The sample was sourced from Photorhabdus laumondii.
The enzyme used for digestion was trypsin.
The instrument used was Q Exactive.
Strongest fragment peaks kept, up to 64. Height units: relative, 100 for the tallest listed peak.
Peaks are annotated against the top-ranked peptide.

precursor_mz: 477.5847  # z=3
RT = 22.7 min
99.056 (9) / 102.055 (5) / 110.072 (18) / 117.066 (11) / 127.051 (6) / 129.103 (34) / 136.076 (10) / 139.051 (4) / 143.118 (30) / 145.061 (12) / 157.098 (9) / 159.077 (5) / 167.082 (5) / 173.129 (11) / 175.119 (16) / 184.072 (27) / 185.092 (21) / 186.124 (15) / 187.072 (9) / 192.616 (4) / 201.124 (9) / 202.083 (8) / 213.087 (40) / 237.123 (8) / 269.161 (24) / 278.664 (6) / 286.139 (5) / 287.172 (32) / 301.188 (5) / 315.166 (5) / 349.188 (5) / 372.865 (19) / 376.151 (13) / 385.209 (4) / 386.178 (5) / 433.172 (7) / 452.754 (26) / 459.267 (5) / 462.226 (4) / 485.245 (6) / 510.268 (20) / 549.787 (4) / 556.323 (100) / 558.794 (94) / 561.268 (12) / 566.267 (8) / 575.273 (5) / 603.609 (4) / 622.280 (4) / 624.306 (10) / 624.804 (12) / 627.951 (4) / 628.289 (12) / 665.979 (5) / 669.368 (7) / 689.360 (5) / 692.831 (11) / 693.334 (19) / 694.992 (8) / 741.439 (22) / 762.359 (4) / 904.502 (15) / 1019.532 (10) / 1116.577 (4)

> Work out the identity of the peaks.
175.119 = y1, 459.267 = y4, 556.323 = y5, 278.664 = y5++, 741.439 = y7, 904.502 = y8, 452.754 = y8++, 1019.532 = y9, 510.268 = y9++, 1116.577 = y10, 558.794 = y10++, 145.061 = b2, 202.083 = b3, 315.166 = b4, 549.787 = y10-H2O++, 127.051 = b2-H2O, 184.072 = b3-H2O, 117.066 = a2, 287.172 = a4, 185.092 = internal PD-CO, 186.124 = internal GK, 213.087 = internal PD, 349.188 = internal YGK, 376.151 = internal PDY, 433.172 = internal PDYG, 561.268 = internal PDYGK, 136.076 = imm Y

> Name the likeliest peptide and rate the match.
GSGIPDYGKPGNIR [0.99]